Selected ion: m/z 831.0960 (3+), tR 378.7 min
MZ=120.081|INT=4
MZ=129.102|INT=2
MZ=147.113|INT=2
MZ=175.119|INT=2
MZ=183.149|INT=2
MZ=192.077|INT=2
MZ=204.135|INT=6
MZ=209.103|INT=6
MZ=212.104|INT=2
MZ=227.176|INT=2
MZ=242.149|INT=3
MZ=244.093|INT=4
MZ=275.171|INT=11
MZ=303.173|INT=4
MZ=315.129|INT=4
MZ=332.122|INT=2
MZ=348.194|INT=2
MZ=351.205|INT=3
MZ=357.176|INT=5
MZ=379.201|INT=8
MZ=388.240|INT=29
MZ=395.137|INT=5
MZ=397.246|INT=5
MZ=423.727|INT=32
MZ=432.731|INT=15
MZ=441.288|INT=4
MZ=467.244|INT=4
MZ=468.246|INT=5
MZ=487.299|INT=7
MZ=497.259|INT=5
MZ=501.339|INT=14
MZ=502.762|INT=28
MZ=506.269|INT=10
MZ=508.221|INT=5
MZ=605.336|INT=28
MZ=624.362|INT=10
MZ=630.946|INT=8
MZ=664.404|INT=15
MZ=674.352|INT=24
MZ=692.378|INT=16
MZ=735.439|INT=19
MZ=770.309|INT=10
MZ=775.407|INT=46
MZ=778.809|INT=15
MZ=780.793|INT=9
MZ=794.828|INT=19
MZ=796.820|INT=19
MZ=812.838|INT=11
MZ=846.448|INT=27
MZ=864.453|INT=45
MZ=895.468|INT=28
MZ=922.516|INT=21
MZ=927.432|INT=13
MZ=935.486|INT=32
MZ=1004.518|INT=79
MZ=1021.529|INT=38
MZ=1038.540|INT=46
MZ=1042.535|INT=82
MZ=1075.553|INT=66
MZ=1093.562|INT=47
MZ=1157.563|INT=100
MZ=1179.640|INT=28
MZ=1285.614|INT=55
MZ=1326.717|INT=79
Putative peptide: AHPSLVSTAASALQDFC[Carbamidomethyl]AYLLAGK (prob. 0.99)
Mods: carbamidomethylation on C17
Monoisotopic mass: 2490.2577 Da
Explained intensity: 68%
Cleavages seen: 17 of 23
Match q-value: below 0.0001
Species: Toxoplasma gondii
Stretches of unproven order: A1-H2, P3-L5, T8-A9, S11-A12
Explained peaks: y10 = 1157.563; y9 = 1042.535; b11-H2O = 1004.518; b12-H2O = 1075.553; y11 = 1285.614; b12 = 1093.562; b8-H2O = 775.407; b9 = 864.453; b9-H2O^2+ = 423.727; b10 = 935.486; y8 = 895.468; b11-H2O^2+ = 502.762; b6 = 605.336; b9-H2O = 846.448; b7-H2O = 674.352; y7 = 735.439; b7 = 692.378; b9^2+ = 432.731; y6 = 664.404; y5 = 501.339; y3 = 275.171; b5 = 506.269; b2 = 209.103; y2 = 204.135; int(C[Carbamidomethyl]AYL) = 508.221; int(LQD) = 357.176; int(C[Carbamidomethyl]AY) = 395.137; b10^2+ = 468.246; int(PSLV) = 397.246; int(QD) = 244.093; b6^2+ = 303.173; imm. F = 120.081; int(LQ) = 242.149; y1-H2O = 129.102; y1 = 147.113; int(LL) = 227.176

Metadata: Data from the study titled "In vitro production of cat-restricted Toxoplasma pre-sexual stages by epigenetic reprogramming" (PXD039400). Species in the dataset: Homo sapiens and Toxoplasma gondii RH. Proteins were cut into peptides with trypsin. These spectra were measured on Q Exactive HF.